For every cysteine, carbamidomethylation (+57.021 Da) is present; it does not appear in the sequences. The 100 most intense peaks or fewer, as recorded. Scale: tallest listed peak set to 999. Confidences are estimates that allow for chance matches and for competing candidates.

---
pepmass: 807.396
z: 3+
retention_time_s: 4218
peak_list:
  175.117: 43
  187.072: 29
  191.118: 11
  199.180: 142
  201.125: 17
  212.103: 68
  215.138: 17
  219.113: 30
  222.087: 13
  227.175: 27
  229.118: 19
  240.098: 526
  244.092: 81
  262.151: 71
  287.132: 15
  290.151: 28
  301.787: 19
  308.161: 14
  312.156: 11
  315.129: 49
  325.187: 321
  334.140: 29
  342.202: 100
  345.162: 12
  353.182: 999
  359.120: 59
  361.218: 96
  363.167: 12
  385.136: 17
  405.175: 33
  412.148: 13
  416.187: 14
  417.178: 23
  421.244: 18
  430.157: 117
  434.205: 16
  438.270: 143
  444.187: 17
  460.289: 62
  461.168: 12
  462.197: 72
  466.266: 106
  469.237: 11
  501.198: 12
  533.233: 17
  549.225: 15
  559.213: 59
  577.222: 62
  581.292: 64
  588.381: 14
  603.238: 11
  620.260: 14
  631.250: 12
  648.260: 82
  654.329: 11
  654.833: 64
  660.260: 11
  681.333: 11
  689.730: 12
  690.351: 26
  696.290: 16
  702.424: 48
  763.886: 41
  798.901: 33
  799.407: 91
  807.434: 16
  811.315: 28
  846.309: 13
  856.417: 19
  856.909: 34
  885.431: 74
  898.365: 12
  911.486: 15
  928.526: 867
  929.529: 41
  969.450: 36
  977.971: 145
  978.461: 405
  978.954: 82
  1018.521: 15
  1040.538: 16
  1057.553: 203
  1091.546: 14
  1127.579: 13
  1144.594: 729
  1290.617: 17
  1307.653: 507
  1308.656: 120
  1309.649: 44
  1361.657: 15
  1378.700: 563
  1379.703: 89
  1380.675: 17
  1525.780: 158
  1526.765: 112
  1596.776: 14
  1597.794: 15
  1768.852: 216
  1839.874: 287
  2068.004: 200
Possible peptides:
- [Gln->pyro-Glu]-QQLIDAGDAFAYSEPENKVVSR: 99%
Chemical formula: C106H162N28O37
Intensity explained: 81%
Backbone bonds with an ion: 19 of 21
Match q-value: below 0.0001
Protein's organism: Sordaria macrospora
Neutral mass: 2419.166 Da
What each peak is: {"175.12": "y1", "262.15": "y2", "361.22": "y3", "460.29": "y4", "588.38": "y5", "702.42": "y6", "928.53": "y8", "1057.55": "y9", "1144.59": "y10", "1307.65": "y11", "654.33": "y11²⁺", "1378.70": "y12", "1525.78": "y13", "1596.78": "y14", "798.90": "y14²⁺", "856.42": "y15²⁺", "1768.85": "y16", "1839.87": "y17", "977.97": "y18²⁺", "2068.00": "y19", "240.10": "b2", "353.18": "b3", "466.27": "b4", "581.29": "b5", "911.49": "y8-NH3", "1040.54": "y9-NH3", "1127.58": "y10-NH3", "1290.62": "y11-NH3", "1361.66": "y12-NH3", "681.33": "y12-NH3²⁺", "969.45": "y18-NH3²⁺", "222.09": "b2-H2O", "212.10": "a2", "325.19": "a3", "438.27": "a4", "187.07": "int. DA", "191.12": "int. AF-CO", "199.18": "int. LI-CO", "201.13": "int. ID-CO", "219.11": "int. AF", "227.18": "int. LI", "229.12": "int. ID", "244.09": "int. EN", "290.15": "int. AFA", "315.13": "int. AGDA", "334.14": "int. DAF", "342.20": "int. LID", "359.12": "int. DAGD", "405.18": "int. DAFA", "469.24": "int. PENK", "929.53": "y8 isotope", "1308.66": "y11 isotope", "1309.65": "y11 2nd isotope", "1379.70": "y12 isotope"}

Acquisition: The sample analysed here came from Sordaria macrospora. Protease used: trypsin.